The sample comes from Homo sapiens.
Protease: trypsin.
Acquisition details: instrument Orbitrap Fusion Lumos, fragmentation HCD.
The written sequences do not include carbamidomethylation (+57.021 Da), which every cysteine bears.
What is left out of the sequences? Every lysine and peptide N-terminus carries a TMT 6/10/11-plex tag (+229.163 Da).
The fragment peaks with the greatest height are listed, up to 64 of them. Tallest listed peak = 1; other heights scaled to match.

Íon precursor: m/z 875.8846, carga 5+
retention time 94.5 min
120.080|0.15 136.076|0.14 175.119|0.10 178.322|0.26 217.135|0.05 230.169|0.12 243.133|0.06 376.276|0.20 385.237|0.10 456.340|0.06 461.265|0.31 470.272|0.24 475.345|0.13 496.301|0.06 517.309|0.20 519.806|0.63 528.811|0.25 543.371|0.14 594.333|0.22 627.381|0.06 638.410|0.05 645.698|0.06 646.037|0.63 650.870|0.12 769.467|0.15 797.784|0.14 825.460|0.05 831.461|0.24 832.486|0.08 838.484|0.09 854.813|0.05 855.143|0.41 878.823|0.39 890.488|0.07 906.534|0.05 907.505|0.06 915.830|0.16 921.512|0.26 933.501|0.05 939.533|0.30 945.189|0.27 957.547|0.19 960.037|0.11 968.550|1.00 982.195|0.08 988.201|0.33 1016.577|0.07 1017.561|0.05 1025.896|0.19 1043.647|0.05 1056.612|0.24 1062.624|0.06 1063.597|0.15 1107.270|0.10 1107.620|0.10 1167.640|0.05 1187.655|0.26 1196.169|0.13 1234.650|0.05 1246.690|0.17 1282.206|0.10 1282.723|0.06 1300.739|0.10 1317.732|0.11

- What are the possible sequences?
  LISPESTVMLLEAQAATGGIIDPHRNEKLTVDSAIAR [0.99]

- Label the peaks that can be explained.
  * 175.119 = y1+
* 230.169 = cleaved tag
* 243.133 = int LE
* 456.340 = b2+
* 517.309 = y5+
* 543.371 = b3+
* 646.037 = y15+++
* 769.467 = b5+
* 797.784 = y20+++
* 831.461 = y21+++
* 838.484 = b6-H2O+
* 855.143 = y22+++
* 878.823 = y23+++
* 921.512 = y24+++
* 939.533 = b7-H2O+
* 945.189 = y25+++
* 957.547 = b7+
* 960.037 = y15-NH3++
* 968.550 = y15++
* 982.195 = b26+++
* 988.201 = y26+++
* 1017.561 = y16-NH3++
* 1025.896 = y27+++
* 1056.612 = b8+
* 1063.597 = y28+++
* 1107.270 = y29+++
* 1187.655 = b9+
* 1196.169 = y20++
* 1246.690 = y21++
* 1282.206 = y22++
* 1282.723 = b10-H2O+
* 1300.739 = b10+
* 1317.732 = y23++

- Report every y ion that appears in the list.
  y1, y5, y15, y20, y21, y22, y23, y24, y25, y26, y27, y28 and y29.

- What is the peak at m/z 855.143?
  Assignment for m/z 855.143: y22+++, i.e. the last 22 residues (ATGGIIDPHRNEKLTVDSAIAR), charge 3+.

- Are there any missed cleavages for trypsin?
  n = 2; after R25 and K28.